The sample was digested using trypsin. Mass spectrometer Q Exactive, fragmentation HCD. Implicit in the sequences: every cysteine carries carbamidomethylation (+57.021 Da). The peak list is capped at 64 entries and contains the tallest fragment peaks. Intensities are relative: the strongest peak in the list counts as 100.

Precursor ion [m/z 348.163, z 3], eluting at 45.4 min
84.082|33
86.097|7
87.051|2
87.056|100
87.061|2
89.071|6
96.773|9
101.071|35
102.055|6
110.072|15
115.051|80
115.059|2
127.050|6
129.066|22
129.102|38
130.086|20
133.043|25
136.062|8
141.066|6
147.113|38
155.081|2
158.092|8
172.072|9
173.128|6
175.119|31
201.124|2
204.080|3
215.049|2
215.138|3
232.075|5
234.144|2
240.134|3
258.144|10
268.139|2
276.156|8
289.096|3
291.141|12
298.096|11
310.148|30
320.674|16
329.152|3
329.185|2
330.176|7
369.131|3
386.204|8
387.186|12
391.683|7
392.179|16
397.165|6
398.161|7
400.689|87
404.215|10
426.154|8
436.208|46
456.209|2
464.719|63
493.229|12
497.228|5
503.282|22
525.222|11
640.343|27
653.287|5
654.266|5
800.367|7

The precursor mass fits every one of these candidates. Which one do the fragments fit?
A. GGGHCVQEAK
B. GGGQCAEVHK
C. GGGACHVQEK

C: GGGACHVQEK. Matched b and y ions by option: 6 for A, 6 for B and 13 for C.

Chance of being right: 0.99
Assignments: 84.082 -> immonium K-NH3; 87.056 -> a2; 101.071 -> immonium Q; 102.055 -> immonium E; 110.072 -> immonium H; 115.051 -> b2; 129.066 -> GA internal; 129.102 -> y1-H2O; 130.086 -> y1-NH3; 133.043 -> immonium C(cam); 147.113 -> y1; 172.072 -> b3; 204.080 -> AC-CO internal; 232.075 -> AC internal; 258.144 -> y2-H2O; 276.156 -> y2; 289.096 -> GAC internal; 291.141 -> y7+++; 298.096 -> CH internal; 310.148 -> y8+++; 320.674 -> y5++; 369.131 -> ACH internal; 386.204 -> y3-H2O; 387.186 -> y3-NH3; 391.683 -> y6-H2O++; 392.179 -> y6-NH3++; 397.165 -> CHV internal; 400.689 -> y6++; 404.215 -> y3; 426.154 -> GACH internal; 436.208 -> y7++; 456.209 -> y8-NH3++; 464.719 -> y8++; 493.229 -> y9++; 503.282 -> y4; 525.222 -> CHVQ internal; 640.343 -> y5; 800.367 -> y6